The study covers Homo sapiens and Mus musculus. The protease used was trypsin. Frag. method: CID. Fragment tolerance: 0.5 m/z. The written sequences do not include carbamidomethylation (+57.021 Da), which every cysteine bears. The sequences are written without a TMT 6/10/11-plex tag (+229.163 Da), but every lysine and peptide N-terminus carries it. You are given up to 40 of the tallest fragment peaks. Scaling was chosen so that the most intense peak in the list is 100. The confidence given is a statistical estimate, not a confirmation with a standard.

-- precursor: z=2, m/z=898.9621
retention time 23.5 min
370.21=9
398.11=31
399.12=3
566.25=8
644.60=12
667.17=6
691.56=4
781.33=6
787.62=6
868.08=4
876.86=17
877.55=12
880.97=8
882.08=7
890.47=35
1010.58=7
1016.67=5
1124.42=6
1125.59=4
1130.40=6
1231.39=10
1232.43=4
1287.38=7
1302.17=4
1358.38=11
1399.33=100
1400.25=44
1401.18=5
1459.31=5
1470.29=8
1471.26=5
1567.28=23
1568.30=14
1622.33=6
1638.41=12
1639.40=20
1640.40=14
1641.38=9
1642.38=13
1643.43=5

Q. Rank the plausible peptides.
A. PAPATNTQNYATYR
Assignment confidence: very strong, 99%

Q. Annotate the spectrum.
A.
m/z 1130.40: y9
m/z 1231.39: y10
m/z 1399.33: y12
m/z 398.11: b2
m/z 566.25: b4
m/z 667.17: b5
m/z 781.33: b6
m/z 1010.58: b8
m/z 1124.42: b9
m/z 1287.38: b10
m/z 1358.38: b11
m/z 370.21: a2
m/z 399.12: b2 isotope
m/z 1125.59: b9 isotope
m/z 1232.43: y10 isotope
m/z 1400.25: y12 isotope

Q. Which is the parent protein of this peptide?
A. Glutamate receptor 3 (GRIA3, P42263, Homo sapiens), residues 868 to 881 (not unique: other genes encoding it, 1).

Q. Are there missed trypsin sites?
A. Zero.

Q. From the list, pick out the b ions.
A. b2, b4, b5, b6, b8, b9, b10 and b11.

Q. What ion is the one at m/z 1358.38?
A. The annotation at m/z 1358.38 is b11, which stands for the first 11 residues (PAPATNTQNYA), charge 1+.